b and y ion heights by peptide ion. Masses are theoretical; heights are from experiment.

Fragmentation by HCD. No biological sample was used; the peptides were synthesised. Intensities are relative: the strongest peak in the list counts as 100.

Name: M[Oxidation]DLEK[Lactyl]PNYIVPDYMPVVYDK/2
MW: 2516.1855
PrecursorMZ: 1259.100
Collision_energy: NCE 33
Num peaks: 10
147.113 19 y1
262.140 20 y2
263.070 46 b2
376.154 85 b3
425.203 20 y3
505.196 23 b4
524.271 23 y4
705.312 22 b5
720.393 100 y6
1226.576 55 y10

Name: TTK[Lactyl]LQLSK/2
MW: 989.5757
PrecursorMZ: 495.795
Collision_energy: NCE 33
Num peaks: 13
147.113 29 y1
203.103 27 b2
234.145 50 y2
347.229 40 y3
394.747 17 y6++
403.219 9 b3
445.271 23 y7++
475.287 33 y4
516.303 5 b4
588.372 81 y5
644.361 2 b5
788.488 100 y6
889.535 25 y7

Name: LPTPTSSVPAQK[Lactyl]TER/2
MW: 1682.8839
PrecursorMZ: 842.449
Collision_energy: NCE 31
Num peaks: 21
175.119 15 y1
211.144 33 b2
304.162 1 y2
312.192 50 b3
451.241 4 y7++
597.324 1 b6
605.325 1 y4
684.356 1 b7
686.857 16 y12++
733.384 5 y5
737.381 4 y13++
785.907 10 y14++
804.421 1 y6
901.474 100 y7
1000.542 10 y8
1087.574 11 y9
1174.606 11 y10
1275.654 5 y11
1279.689 1 b12
1372.707 44 y12
1473.754 15 y13

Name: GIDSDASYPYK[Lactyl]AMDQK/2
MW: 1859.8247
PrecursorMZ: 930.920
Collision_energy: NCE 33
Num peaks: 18
147.113 10 y1
171.113 16 b2
275.171 11 y2
286.140 15 b3
373.172 7 b4
390.198 12 y3
488.199 3 b5
521.239 22 y4
592.276 32 y5
608.289 4 y9++
792.392 19 y6
809.331 3 b8
955.455 6 y7
1052.508 100 y8
1215.571 23 y9
1302.604 17 y10
1373.641 9 y11
1488.667 5 y12

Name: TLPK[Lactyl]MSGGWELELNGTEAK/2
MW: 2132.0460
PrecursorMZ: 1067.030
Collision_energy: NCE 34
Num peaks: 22
147.113 41 y1
215.139 27 b2
218.150 44 y2
312.192 8 b3
347.193 11 y3
448.240 16 y4
505.262 58 y5
512.308 14 b4
619.305 90 y6
732.389 85 y7
843.414 10 b15++
861.431 55 y8
959.964 75 y17++
974.515 58 y9
1103.558 64 y10
1159.545 33 b10
1272.629 19 b11
1289.637 18 y11
1346.659 30 y12
1403.680 55 y13
1490.712 100 y14
1621.753 78 y15

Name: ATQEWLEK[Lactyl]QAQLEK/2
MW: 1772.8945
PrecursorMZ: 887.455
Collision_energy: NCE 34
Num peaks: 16
147.113 96 y1
173.092 11 b2
276.155 21 y2
301.151 25 b3
389.239 35 y3
430.193 42 b4
517.298 29 y4
588.335 52 y5
616.273 21 b5
716.394 30 y6
729.357 13 b6
916.510 64 y7
1045.552 100 y8
1158.636 88 y9
1344.716 65 y10
1473.758 30 y11

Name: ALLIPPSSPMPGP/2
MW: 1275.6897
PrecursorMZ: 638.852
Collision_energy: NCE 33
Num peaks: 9
116.071 1 y1
173.092 2 y2
185.128 61 b2
270.145 7 y3
298.213 42 b3
411.297 4 b4
866.408 100 y9
979.492 55 y10
1092.576 28 y11